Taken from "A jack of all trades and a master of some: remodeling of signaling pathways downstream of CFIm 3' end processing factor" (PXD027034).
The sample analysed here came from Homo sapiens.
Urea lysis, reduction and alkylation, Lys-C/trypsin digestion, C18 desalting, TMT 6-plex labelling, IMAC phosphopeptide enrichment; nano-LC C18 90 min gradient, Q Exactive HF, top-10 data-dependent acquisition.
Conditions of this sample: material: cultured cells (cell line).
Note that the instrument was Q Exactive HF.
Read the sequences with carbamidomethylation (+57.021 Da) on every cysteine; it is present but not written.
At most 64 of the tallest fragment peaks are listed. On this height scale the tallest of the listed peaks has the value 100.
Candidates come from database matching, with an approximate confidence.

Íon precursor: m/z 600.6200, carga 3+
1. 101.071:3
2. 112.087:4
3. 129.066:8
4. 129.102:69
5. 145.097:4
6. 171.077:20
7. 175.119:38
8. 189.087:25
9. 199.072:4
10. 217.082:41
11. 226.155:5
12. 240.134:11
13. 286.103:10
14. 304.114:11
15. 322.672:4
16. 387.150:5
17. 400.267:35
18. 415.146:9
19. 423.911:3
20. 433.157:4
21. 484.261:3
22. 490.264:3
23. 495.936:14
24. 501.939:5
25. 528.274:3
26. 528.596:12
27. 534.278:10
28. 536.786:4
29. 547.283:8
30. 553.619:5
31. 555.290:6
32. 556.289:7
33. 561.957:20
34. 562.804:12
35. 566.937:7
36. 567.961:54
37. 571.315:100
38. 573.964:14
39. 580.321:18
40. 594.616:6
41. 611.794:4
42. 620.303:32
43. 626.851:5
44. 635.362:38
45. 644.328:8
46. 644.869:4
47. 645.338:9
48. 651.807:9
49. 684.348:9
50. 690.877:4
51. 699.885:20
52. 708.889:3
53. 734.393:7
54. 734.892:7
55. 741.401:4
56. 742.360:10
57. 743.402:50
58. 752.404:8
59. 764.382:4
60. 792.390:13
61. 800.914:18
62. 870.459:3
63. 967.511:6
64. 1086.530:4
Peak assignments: y1 +R 175.119, y3 +PK 400.267, y10++ 620.303, y11++ +K 684.348, y13++ +SE 792.390, y13+++ 528.596, y14+++ +D 566.937, b2 +TD 217.082, b3 +S 304.114, b4 +E 433.157, y7-H3PO4 741.401, y10-H3PO4++ 571.315, y10-NH3++ 611.794, y11-H3PO4++ 635.362, y12-H3PO4++ 699.885, y13-H3PO4++ 743.402, y14-H3PO4++ 800.914, b2-H2O 199.072, b3-H2O 286.103, b4-H2O 415.146, b12-H3PO4++ 651.807, b14-H3PO4++ 764.382, a2 189.087, parent-H3PO4+++ 567.961, parent-H2O+++ 594.616, int. KP 226.155, imm. Q 101.071, imm. R-NH3 112.087
Assignment: TDSEKPFRGSQS[Phospho]PKR [fairly high, 90%]; or TDSEKPFRGS[Phospho]QSPKR [very low, 10%]
Too few site-determining ions to place the modification firmly.
Modified residues: phosphorylation on S12; Elemental formula: C72H119N24O28P; Cleavages seen: 7 of 14; From protein: Thyroid hormone receptor-associated protein 3 (THRAP3, Q9Y2W1); Organism: Homo sapiens; Precursor neutral mass: 1798.838 Da